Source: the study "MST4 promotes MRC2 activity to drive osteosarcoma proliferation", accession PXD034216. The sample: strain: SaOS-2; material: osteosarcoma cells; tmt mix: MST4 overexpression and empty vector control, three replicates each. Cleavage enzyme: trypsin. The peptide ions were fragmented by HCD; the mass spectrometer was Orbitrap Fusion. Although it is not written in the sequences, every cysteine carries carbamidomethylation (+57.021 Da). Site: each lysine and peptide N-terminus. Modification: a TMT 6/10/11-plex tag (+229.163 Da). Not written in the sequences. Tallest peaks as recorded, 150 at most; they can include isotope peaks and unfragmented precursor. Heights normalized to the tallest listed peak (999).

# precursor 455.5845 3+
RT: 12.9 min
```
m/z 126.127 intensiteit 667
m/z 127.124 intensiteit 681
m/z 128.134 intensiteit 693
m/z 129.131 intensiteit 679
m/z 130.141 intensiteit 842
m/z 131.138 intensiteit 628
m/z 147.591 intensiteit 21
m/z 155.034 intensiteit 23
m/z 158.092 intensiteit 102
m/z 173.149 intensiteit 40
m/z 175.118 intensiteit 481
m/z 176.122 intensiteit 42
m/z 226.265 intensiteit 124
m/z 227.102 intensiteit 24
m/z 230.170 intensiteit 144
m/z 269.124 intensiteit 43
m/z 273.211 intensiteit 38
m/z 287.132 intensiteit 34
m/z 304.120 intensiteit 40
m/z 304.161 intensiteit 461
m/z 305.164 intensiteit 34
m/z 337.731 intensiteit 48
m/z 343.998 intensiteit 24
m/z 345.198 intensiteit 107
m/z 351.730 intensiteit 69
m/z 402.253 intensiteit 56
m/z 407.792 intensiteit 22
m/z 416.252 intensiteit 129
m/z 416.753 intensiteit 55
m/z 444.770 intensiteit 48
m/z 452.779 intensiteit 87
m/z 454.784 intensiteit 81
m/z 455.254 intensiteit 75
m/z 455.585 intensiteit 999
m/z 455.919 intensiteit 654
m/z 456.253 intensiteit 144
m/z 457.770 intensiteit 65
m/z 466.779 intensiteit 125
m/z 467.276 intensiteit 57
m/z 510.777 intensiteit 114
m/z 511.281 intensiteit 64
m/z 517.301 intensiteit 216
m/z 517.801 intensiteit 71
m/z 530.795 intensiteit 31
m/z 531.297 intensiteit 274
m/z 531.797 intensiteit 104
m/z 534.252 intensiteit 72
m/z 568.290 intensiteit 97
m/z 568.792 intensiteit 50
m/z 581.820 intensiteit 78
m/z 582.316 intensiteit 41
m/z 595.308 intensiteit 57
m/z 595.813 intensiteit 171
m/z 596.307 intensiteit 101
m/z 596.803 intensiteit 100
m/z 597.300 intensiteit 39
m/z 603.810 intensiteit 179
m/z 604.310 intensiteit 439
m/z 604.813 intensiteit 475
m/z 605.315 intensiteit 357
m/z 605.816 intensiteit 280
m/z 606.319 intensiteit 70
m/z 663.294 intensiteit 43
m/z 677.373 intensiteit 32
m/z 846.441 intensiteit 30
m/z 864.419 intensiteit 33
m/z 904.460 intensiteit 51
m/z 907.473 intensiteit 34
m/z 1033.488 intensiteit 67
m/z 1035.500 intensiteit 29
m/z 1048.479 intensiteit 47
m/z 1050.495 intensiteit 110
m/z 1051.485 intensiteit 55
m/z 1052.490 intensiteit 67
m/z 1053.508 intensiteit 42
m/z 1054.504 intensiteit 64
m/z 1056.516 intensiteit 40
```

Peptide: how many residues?
7 residues long.

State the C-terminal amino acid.
Arginine, symbol R.

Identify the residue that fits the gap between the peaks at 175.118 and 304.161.
The gap amounts to 129.043; the matching residue is glutamate (E) at residue mass 129.043.

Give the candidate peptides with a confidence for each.
DKETEER
Confidence: 99%
Close rivals: none in contention

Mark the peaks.
175.118: y1 +R
304.161: y2 +E
534.252: y4 +TE
663.294: y5 +E
510.777: y6^2 +K
345.198: b1 +D
351.730: b2^2 +K
416.252: b3^2 +E
466.779: b4^2 +T
531.297: b5^2 +E
595.813: b6^2 +E
158.092: y1-NH3
287.132: y2-NH3
457.770: b4-H2O^2
455.585: p^3
230.170: whole tag
126.127: tag reporter
127.124: tag reporter
128.134: tag reporter
129.131: tag reporter
130.141: tag reporter
131.138: tag reporter
176.122: y1 iso1
305.164: y2 iso1
416.753: b3^2 iso1
455.919: p^3 iso1
456.253: p^3 iso2
467.276: b4^2 iso1
511.281: y6^2 iso1
531.797: b5^2 iso1